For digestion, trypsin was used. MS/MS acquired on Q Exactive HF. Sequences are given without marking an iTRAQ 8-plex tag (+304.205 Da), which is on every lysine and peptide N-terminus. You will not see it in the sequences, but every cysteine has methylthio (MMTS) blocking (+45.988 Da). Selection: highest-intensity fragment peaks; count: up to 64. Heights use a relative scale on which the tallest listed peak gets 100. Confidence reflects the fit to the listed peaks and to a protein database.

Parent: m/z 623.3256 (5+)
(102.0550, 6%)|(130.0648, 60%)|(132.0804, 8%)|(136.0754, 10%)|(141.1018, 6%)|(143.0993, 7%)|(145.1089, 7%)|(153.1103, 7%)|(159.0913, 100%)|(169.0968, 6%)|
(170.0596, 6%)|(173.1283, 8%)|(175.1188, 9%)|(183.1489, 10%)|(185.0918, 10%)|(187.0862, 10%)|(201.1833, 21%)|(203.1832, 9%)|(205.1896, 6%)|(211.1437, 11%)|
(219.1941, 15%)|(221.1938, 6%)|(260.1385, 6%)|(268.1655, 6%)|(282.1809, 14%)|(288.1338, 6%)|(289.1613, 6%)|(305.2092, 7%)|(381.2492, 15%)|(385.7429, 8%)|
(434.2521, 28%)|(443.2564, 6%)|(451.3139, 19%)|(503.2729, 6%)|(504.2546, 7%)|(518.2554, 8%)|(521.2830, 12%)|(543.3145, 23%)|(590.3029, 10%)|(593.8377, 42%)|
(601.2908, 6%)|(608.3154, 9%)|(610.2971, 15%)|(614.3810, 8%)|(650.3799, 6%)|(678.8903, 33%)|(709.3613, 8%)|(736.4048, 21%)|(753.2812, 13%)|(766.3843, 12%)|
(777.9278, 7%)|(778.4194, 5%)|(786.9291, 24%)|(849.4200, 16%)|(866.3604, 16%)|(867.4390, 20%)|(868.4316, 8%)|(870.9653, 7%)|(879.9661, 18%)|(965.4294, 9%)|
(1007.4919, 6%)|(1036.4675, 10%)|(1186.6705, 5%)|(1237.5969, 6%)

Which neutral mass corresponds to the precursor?
Multiplying (m/z − 1.00728) by 5 gives a neutral mass of 3111.592 Da.

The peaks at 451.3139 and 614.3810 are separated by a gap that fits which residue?
The peaks are 163.0671 apart, matching tyrosine (Y) with residue mass 163.0633.

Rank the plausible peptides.
1. ESSTGTWTTVWTDGLTSLDRYK, secure, 99%

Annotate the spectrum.
159.0913 (immonium W), 593.8377 (y7++), 678.8903 (y9++), 434.2521 (b1+), 786.9291 (y11++), 543.3145 (y6++), 736.4048 (y10++), 867.4390 (b6+), 451.3139 (y1+), 879.9661 (y12++), 849.4200 (b6-H2O+), 766.3843 (b5+), 521.2830 (b2+), 590.3029 (b3-H2O+), 136.0754 (immonium Y), 608.3154 (b3+), 614.3810 (y2+), 385.7429 (y3++), 709.3613 (b4+), 305.2092 (whole tag), 870.9653 (y12-H2O++), 777.9278 (y11-H2O++), 503.2729 (b2-H2O+), 1237.5969 (b9-H2O+), 443.2564 (y4++), 102.0550 (immonium E), 260.1385 (internal-TW-CO), 650.3799 (y8++), 288.1338 (internal-TW), 778.4194 (y11-NH3++), 1186.6705 (y7+)